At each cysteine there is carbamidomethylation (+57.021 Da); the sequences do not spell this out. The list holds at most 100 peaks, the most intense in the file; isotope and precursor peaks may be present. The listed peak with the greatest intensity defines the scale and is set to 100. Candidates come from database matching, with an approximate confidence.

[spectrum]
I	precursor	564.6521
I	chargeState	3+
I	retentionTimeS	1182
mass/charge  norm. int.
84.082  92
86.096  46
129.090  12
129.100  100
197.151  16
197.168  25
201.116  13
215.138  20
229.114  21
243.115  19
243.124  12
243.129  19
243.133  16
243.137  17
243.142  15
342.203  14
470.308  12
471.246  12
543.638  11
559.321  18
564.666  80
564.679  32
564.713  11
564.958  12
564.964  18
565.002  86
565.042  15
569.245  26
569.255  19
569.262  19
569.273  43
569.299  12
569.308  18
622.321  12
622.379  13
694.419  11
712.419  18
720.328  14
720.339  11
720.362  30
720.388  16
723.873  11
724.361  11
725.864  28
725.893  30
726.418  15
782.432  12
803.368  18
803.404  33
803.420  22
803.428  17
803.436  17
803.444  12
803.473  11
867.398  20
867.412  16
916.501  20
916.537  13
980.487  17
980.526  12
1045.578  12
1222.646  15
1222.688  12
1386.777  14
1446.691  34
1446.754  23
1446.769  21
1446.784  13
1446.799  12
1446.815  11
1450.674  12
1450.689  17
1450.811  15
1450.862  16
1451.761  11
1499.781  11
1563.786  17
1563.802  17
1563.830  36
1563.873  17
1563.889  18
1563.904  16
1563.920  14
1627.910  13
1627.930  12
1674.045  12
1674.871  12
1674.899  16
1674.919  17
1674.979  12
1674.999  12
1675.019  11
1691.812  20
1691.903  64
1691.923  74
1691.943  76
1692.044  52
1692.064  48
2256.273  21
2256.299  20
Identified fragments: 720.362 [y7] | 867.398 [y8 +M(ox)] | 980.487 [y9 +I] | 1222.646 [y11 +IE] | 1450.689 [y13 +EV] | 725.864 [y13²⁺] | 1563.802 [y14 +I] | 782.432 [y14²⁺] | 470.308 [b4] | 712.419 [b6 +IE] | 129.100 [y1-H2O] | 803.404 [y8-CH4SO] | 694.419 [b6-H2O] | 1691.903 [precursor] | 84.082 [Imm-K-NH3] | 86.096 [Imm-L/I]
Peptide: KIEVIEIM(ox)TDRGSGK 0.90
Theoretical neutral mass: 1690.8924 Da
Precursor error: +24.9 ppm
Bond coverage: 6 of 14
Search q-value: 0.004
Measured neutral mass: 1690.934 Da
Residues whose order the peaks leave open: E3-V4, I5-E6, T9-K15

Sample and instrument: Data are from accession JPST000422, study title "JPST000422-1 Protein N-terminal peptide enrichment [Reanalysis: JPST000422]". Protease used: trypsin. The mass spectrometer was Orbitrap Fusion Lumos.